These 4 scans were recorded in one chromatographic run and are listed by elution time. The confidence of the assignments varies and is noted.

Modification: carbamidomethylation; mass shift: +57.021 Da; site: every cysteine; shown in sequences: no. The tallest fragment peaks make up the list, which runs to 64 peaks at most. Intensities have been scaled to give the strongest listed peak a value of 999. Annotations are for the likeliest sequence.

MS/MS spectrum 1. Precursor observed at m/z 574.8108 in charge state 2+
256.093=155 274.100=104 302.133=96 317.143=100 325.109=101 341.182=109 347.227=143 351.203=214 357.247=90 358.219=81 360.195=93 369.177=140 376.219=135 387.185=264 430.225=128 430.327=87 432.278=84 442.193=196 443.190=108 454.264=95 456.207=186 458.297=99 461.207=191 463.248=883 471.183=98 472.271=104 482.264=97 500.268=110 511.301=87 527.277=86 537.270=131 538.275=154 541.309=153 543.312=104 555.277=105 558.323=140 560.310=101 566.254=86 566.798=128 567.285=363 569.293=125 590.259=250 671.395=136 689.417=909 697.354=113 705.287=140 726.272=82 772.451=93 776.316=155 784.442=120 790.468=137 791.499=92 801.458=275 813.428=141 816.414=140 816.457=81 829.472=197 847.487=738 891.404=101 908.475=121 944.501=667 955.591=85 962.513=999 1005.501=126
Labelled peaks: y3 +QTK 376.22, y4 +S 463.25, y6 +II 689.42, y7 +T 790.47, y8 +G 847.49, y9 +D 962.51, b3 +SVD 302.13, y5-H2O 558.32, y7-H2O 772.45, y8-H2O 829.47, y9-H2O 944.50, b5-H2O 442.19, b6-H2O 555.28, SQT internal 317.14, DGTI internal 387.19
Putative peptide: SVDGTIISQTK 98%
Share of listed intensity explained: 47%
Backbone bonds with an ion: 6 of 10

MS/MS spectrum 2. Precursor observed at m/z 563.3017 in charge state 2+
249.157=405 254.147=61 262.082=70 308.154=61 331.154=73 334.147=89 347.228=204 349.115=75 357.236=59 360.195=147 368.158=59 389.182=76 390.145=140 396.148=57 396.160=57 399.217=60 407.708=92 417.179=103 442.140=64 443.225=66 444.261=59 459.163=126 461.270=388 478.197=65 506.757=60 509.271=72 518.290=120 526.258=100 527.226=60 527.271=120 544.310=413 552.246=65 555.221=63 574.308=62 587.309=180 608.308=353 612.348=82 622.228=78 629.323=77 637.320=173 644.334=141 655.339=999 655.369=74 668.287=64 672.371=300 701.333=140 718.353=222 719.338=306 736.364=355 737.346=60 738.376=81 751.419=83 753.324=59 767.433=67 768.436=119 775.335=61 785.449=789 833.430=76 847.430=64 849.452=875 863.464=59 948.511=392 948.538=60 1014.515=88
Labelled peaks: y3 +SLK 347.23, y4 +N 461.27, y5 +M[+15.9949] 608.31, y6 +Q 736.36, y7 +L 849.45, y8^2 +Y 506.76, b4 518.29, y5-CH4SO 544.31, y6-H2O 718.35, y6-NH3 719.34, y7-CH4SO 785.45, y8-CH4SO 948.51, a2 249.16, M[+15.9949]NS internal 349.12, LQM[+15.9949] internal 389.18, QM[+15.9949]N internal 390.15, YLQM[+15.9949] internal 552.25
Putative peptide: LYLQM[+15.9949]NSLK 95%
Share of listed intensity explained: 51%
Backbone bonds with an ion: 6 of 8

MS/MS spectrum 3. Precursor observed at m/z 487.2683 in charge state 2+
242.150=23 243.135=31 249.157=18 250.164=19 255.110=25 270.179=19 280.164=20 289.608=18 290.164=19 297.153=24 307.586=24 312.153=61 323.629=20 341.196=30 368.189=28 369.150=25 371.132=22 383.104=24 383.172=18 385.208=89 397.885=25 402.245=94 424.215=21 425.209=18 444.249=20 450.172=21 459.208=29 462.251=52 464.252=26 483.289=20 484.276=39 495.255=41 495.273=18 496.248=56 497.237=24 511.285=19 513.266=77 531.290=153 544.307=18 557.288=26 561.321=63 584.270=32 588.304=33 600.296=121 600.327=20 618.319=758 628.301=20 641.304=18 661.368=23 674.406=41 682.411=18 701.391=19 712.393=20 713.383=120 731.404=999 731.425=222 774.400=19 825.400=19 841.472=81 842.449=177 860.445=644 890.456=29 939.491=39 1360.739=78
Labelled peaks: y3 +LNR 402.25, y4 +E 531.29, y5 +S 618.32, y6 +I 731.40, y7 +E 860.45, b2 +IE 243.14, EISE internal 459.21
Putative peptide: IEISELNR 90%
Share of listed intensity explained: 55%
Backbone bonds with an ion: 5 of 7

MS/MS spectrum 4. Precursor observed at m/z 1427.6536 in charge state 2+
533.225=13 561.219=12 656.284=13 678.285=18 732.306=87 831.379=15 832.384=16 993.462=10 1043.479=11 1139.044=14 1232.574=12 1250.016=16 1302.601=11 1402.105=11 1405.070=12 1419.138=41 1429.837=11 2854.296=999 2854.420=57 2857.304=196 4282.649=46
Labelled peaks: y5 732.31, y6 +V 831.38, y22^2 1232.57, b7 678.29, b10 +TLT 993.46, prec-NH3^2 1419.14
Putative peptide: DTSSSTVTLTGQSLQTEDTAVYYCAR 60%

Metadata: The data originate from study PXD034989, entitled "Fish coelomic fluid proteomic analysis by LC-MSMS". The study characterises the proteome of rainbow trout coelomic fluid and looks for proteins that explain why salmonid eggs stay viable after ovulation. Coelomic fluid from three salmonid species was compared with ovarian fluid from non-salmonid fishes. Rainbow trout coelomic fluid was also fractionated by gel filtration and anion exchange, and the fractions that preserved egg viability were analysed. Digestion protease: trypsin. The instrument used was timsTOF Pro.